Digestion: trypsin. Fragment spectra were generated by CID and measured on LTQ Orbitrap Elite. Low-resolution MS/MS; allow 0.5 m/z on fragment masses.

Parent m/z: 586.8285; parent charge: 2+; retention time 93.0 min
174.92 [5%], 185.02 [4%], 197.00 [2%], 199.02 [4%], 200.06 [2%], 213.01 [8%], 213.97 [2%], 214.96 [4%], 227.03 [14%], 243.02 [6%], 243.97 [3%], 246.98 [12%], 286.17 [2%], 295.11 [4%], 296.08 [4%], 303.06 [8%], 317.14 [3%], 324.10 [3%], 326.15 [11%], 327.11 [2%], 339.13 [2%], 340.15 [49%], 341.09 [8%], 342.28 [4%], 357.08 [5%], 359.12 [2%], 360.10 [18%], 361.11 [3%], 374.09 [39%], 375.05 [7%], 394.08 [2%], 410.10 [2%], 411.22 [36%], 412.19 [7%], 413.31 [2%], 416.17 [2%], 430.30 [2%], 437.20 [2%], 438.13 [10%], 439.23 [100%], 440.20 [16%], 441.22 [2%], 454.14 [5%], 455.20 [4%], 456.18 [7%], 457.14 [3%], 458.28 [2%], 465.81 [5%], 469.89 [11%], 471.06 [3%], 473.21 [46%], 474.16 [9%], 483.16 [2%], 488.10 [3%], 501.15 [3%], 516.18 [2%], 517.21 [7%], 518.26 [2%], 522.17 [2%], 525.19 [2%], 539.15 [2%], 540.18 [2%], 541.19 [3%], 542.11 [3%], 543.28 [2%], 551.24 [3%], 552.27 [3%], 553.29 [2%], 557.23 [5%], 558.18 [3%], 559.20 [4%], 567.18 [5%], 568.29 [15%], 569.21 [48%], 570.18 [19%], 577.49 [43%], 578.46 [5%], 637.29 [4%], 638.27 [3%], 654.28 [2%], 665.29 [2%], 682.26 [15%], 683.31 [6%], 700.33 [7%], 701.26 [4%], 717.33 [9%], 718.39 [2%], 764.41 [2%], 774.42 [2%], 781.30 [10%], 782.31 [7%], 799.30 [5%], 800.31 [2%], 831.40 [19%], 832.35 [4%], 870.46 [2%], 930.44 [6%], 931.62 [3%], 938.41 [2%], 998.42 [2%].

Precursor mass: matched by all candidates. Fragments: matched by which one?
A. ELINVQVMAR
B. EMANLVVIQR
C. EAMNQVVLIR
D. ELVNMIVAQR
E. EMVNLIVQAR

D: ELVNMIVAQR. The b and y ion matches total 9 for A, 8 for B, 3 for C, 18 for D and 10 for E.

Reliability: 99%
Peak identities: 243.02 [b2], 303.06 [y2], 324.10 [b3-18], 357.08 [y3-17], 374.09 [y3], 375.05 [y3 13C], 438.13 [b4-18], 439.23 [b4-17], 440.20 [b4-17 13C], 473.21 [y4], 474.16 [y4 13C], 559.20 [a5], 568.29 [y5-18], 569.21 [b5-18], 577.49 [precursor-18(2+)], 682.26 [b6-18], 717.33 [y6], 718.39 [y6 13C], 781.30 [b7-18], 799.30 [b7], 800.31 [b7 13C], 831.40 [y7], 832.35 [y7 13C], 930.44 [y8], 931.62 [y8 13C], 998.42 [b9]